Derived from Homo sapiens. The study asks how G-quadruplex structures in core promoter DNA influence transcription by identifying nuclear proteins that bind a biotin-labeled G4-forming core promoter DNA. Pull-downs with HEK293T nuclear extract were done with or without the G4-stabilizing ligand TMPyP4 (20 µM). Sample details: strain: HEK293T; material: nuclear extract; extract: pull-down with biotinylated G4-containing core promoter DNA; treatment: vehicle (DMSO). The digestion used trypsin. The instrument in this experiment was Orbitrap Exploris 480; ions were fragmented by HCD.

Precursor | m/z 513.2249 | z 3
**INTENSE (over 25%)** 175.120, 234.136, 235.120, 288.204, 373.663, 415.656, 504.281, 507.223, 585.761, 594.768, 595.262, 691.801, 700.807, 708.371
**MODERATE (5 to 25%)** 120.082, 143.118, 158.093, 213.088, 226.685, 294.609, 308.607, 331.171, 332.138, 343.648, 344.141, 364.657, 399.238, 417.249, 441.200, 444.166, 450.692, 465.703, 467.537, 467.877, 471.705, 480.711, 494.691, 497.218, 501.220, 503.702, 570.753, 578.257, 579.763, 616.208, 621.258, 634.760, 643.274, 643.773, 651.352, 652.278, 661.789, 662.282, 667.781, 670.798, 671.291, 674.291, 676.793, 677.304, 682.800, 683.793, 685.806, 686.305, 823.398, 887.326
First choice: HPDVEVDGFSELR with a calcium ion in place of two protons (+37.947 Da) (unlocalised) (fairly confident, 90%)
Measured neutral mass: 1536.653 Da
Peak annotations:
175.12 → y1
288.20 → y2
417.25 → y3
504.28 → y4
651.35 → y5
708.37 → y6
480.71 → y8(2+)
594.77 → y10(2+)
652.28 → y11(2+)
700.81 → y12(2+)
235.12 → b2
578.26 → b5
415.66 → b7(2+)
887.33 → b8
444.17 → b8(2+)
158.09 → y1-NH3
399.24 → y3-H2O
471.71 → y8-H2O(2+)
585.76 → y10-H2O(2+)
643.27 → y11-H2O(2+)
643.77 → y11-NH3(2+)
691.80 → y12-H2O(2+)
332.14 → b3-H2O
507.22 → prec-H2O(3+)
213.09 → internal-PD
441.20 → internal-PDVE
120.08 → Imm-F